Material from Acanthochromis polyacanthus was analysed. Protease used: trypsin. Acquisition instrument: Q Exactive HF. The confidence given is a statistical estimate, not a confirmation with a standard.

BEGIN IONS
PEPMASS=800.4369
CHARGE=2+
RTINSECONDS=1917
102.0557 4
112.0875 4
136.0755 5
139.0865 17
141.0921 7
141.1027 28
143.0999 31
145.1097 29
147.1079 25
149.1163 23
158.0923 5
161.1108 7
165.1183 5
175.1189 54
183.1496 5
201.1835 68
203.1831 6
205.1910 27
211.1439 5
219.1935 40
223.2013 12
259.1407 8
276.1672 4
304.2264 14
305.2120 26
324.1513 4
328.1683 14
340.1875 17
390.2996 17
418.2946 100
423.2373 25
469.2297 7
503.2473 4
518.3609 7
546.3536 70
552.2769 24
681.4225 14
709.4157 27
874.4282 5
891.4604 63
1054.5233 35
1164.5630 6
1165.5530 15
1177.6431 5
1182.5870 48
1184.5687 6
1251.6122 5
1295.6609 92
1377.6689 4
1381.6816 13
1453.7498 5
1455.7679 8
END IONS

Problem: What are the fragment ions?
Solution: {"175.1189": "y1 +R", "276.1672": "y2 +T", "423.2373": "y3 +F", "552.2769": "y4 +E", "891.4604": "y7 +PLE", "1054.5233": "y8 +Y", "1182.5870": "y9 +Q", "418.2946": "b1 +(itraq8)-L", "546.3536": "b2 +Q", "709.4157": "b3 +Y", "1177.6431": "b7", "158.0923": "y1-NH3", "259.1407": "y2-NH3", "874.4282": "y7-NH3", "1164.5630": "y9-H2O", "1165.5530": "y9-NH3", "390.2996": "a1", "518.3609": "a2", "681.4225": "a3", "183.1496": "internal PL-CO", "211.1439": "internal PL", "340.1875": "internal PLE", "469.2297": "internal PLEE", "503.2473": "internal YPLE", "102.0557": "imm. E", "112.0875": "imm. R-NH3", "136.0755": "imm. Y", "305.2120": "intact tag"}

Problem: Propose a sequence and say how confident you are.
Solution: (itraq8)-LQYPLEEFTR (confidence 99%)

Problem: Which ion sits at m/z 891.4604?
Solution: The identity of the m/z 891.4604 peak is y7: the last 7 residues (PLEEFTR), charge 1+.

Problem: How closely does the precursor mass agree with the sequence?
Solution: theoretical_mz=800.4378; error=-1.2 ppm.